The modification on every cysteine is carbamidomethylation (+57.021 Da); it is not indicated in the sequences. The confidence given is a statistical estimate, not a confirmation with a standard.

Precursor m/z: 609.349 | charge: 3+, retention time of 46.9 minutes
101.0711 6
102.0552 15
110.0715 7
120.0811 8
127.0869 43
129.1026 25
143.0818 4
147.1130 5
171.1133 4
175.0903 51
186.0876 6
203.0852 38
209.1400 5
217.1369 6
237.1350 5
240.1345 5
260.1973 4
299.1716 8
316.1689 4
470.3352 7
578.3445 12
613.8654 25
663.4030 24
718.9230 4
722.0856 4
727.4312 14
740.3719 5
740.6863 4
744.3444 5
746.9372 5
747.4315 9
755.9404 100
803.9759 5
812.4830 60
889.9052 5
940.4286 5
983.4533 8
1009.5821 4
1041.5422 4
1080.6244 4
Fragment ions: 101.0711: immonium Q | 102.0552: immonium E | 129.1026: y1-H2O | 147.1130: y1 | 171.1133: internal-IG | 175.0903: a2 | 186.0876: internal-GQ | 203.0852: b2 | 260.1973: y2 | 299.1716: internal-IGQ | 316.1689: b3 | 470.3352: y4 | 578.3445: y11²⁺ | 613.8654: y12²⁺ | 663.4030: y13²⁺ | 718.9230: y14-NH3²⁺ | 727.4312: y14²⁺ | 746.9372: y15-H2O²⁺ | 747.4315: y15-NH3²⁺ | 755.9404: y15²⁺ | 803.9759: y16-NH3²⁺ | 812.4830: y16²⁺
Suggested sequence: AMIGQVAGGGRTEKPLLK, probability 99%
Explained intensity: 77% | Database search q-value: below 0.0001

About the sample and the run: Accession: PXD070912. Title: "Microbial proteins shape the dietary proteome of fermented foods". The sample: material: tempeh; extract: SDS lysate, S-Trap tryptic peptides. Proteins were proteolysed with trypsin. Instrument: Orbitrap Exploris 480 (fragmentation by HCD).